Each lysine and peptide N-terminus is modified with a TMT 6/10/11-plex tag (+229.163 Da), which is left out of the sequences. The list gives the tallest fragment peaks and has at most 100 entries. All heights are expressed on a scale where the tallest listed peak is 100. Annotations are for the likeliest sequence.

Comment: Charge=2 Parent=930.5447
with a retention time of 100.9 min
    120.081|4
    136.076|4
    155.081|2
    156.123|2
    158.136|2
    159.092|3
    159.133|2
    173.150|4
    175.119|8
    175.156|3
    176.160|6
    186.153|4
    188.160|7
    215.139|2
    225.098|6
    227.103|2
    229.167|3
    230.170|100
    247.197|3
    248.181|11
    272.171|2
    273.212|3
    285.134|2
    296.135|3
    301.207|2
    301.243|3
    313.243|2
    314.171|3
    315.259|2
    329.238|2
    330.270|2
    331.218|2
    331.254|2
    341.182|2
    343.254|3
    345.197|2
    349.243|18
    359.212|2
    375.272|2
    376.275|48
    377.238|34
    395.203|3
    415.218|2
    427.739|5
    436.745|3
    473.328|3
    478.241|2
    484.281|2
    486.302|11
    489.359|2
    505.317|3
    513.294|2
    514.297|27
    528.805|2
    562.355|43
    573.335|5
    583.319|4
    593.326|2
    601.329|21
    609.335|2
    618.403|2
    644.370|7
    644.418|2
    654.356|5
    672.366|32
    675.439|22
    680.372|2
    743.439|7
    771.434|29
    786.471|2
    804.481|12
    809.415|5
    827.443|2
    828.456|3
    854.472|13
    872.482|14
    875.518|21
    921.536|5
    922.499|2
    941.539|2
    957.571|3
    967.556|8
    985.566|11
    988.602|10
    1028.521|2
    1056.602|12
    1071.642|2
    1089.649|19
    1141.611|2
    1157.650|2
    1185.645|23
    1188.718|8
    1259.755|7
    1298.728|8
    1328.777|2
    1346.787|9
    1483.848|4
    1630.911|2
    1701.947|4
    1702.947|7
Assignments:
376.275: y1
562.355: y2
675.439: y3
804.481: y4
875.518: y5
988.602: y6
1089.649: y7
1188.718: y8
1259.755: y9
1346.787: y10
1483.848: y11
377.238: b1
514.297: b2
601.329: b3
672.366: b4
771.434: b5
872.482: b6
436.745: b6 2+
985.566: b7
1056.602: b8
528.805: b8 2+
1185.645: b9
593.326: b9 2+
1298.728: b10
786.471: y4-H2O
1071.642: y7-H2O
1328.777: y10-H2O
583.319: b3-H2O
654.356: b4-H2O
854.472: b6-H2O
427.739: b6-H2O 2+
967.556: b7-H2O
484.281: b7-H2O 2+
349.243: a1
486.302: a2
573.335: a3
644.370: a4
743.439: a5
957.571: a7
1157.650: a9
921.536: p-H2O 2+
215.139: int. TL
225.098: int. HS
296.135: int. HSA
314.171: int. LAE
395.203: int. HSAV
415.218: int. TLAE
120.081: immonium F
159.092: immonium W
230.170: intact tag
Interpretation: FHSAVTLAEIWK
Confidence: confident, 99%
Not ruled out: none close
Calculated monoisotopic mass: 1859.0711 Da
Bond coverage: 11 of 11
Observed mass: 1859.075 Da
Order not shown by the fragments: none

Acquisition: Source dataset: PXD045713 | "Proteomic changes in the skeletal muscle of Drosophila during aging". The biological source of the sample is Drosophila melanogaster. Sample conditions: run type: fraction series; strain: w1118; material: thorax (skeletal muscle), male; mixed conditions: age 1 week and 8 weeks; fraction: 13. The digestion used trypsin. The instrument was Orbitrap Fusion, and the fragmentation method was HCD.